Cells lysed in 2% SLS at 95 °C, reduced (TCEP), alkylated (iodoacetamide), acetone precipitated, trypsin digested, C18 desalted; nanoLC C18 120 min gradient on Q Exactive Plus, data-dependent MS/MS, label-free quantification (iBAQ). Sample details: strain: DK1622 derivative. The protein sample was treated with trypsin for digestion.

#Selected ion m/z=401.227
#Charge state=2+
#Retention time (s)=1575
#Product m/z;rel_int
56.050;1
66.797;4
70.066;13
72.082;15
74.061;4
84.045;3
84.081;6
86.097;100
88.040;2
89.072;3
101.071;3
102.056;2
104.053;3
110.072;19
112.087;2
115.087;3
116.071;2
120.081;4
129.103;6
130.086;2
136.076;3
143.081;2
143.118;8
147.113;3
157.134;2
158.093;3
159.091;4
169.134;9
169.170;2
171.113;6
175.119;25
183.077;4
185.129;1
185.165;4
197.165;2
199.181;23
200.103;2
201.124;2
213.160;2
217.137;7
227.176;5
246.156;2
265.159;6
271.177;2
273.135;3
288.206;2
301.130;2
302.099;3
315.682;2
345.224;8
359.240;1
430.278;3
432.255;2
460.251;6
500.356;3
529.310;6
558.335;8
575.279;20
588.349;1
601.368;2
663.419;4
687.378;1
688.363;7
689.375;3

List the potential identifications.
  LLDDAVR | 99%

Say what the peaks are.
[(86.10, "immonium L/I"), (175.12, "y1"), (199.18, "a2"), (575.28, "y5"), (72.08, "immonium V"), (143.12, "int AV-CO"), (345.22, "y3"), (688.36, "y6"), (460.25, "y4"), (171.11, "int AV"), (227.18, "b2"), (158.09, "y1-NH3"), (302.10, "int DDA"), (112.09, "immonium R-NH3"), (88.04, "immonium D")]

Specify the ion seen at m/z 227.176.
What appears at m/z 227.176 is b2, namely the first 2 residues (LL), charge 1+.

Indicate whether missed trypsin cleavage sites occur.
Zero.